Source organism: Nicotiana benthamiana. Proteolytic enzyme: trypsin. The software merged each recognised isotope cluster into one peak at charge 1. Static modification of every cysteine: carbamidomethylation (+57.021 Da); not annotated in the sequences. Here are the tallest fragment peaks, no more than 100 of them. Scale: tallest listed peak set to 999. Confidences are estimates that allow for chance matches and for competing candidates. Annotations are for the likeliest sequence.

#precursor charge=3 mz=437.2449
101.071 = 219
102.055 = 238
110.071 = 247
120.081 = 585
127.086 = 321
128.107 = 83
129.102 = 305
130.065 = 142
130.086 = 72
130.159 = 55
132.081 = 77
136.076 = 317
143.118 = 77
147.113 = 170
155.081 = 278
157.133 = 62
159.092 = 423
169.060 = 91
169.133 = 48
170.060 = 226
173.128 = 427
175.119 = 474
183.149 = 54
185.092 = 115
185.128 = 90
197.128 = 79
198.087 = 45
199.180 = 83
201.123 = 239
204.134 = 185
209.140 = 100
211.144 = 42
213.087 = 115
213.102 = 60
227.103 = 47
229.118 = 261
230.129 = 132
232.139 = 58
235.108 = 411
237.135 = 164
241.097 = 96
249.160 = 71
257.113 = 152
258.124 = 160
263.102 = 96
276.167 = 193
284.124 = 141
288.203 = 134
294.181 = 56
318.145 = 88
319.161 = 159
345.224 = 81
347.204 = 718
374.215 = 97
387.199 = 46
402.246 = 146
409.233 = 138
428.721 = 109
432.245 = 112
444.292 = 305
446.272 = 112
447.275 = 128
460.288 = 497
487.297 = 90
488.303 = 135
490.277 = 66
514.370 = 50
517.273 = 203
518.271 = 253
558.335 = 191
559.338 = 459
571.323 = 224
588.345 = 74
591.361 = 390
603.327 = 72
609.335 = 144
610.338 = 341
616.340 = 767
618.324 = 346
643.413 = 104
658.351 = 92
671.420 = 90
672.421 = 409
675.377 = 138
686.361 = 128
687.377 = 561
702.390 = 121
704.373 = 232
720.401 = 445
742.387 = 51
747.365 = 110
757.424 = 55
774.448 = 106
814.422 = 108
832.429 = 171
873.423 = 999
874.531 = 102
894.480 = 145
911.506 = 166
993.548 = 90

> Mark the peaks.
- 175.119: y1
- 276.167: y2
- 347.204: y3
- 460.288: y4
- 588.345: y5
- 675.377: y6
- 774.448: y7
- 911.506: y8
- 571.323: y5-NH3
- 658.351: y6-NH3
- 757.424: y7-NH3
- 894.480: y8-NH3
- 993.548: y9-NH3
- 169.060: b2-H2O
- 518.271: b5-H2O
- 704.373: b7-H2O
- 832.429: b8-H2O
- 102.055: a1
- 101.071: Imm-Q
- 110.071: Imm-H

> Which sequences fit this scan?
EGLVHVSQLATR
Confidence: 0.99

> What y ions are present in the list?
y1, y2, y3, y4, y5, y6, y7 and y8.

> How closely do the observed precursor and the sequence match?
The calculated value is m/z 437.2456, and the resulting error is -1.6 ppm.

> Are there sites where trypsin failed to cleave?
No, none.

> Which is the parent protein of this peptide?
RNA helicase (LOC104221588, A0A1U7W9P5, Nicotiana sylvestris), residues 287 to 298; it is shared, with other genes numbering 3.